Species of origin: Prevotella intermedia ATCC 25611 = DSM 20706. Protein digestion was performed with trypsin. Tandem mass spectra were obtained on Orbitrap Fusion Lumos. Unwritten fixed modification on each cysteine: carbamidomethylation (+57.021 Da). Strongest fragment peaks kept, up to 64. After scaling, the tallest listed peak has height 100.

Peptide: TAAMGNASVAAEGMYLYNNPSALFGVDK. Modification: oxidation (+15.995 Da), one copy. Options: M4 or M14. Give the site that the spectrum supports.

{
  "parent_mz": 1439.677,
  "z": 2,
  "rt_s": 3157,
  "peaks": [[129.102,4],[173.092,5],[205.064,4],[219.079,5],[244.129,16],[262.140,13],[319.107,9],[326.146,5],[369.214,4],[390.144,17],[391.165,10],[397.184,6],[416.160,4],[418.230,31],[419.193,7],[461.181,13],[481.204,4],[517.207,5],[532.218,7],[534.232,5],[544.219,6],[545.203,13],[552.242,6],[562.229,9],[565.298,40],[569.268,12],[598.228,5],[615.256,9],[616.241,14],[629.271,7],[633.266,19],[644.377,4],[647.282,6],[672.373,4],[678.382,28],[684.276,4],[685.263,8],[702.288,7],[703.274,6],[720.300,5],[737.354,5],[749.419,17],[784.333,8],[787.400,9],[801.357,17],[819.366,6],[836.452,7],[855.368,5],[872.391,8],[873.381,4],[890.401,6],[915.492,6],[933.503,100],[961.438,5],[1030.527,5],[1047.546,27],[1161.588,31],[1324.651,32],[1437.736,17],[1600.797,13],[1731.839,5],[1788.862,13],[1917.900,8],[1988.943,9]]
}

The ions b4 at 391.165, b7 at 633.266 and y16 at 1788.862 fit M4 and not M14. The modification is on M4: TAAM[Oxidation]GNASVAAEGMYLYNNPSALFGVDK.

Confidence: almost certain, 99%
Fragment ions: 129.102 is y1-H2O, 173.092 is b2, 205.064 is internal M[Oxidation]G, 219.079 is internal AM[Oxidation], 244.129 is b3, 262.140 is y2, 319.107 is internal M[Oxidation]GN, 326.146 is internal NNP, 369.214 is internal PSAL, 390.144 is internal AM[Oxidation]GN, 391.165 is b4, 418.230 is y4, 419.193 is internal FGVD, 534.232 is a6, 544.219 is b6-H2O, 545.203 is b6-NH3, 562.229 is b6, 565.298 is y5, 569.268 is b7-CH4SO, 615.256 is b7-H2O, 616.241 is b7-NH3, 633.266 is b7, 678.382 is y6, 702.288 is b8-H2O, 703.274 is b8-NH3, 720.300 is b8, 749.419 is y7, 801.357 is b9-H2O, 819.366 is b9, 836.452 is y8, 872.391 is b10-H2O, 873.381 is b10-NH3, 890.401 is b10, 915.492 is y9-H2O, 933.503 is y9, 961.438 is b11, 1030.527 is y10-NH3, 1047.546 is y10, 1161.588 is y11, 1324.651 is y12, 1437.736 is y13, 1600.797 is y14, 1731.839 is y15, 1788.862 is y16, 1917.900 is y17, 1988.943 is y18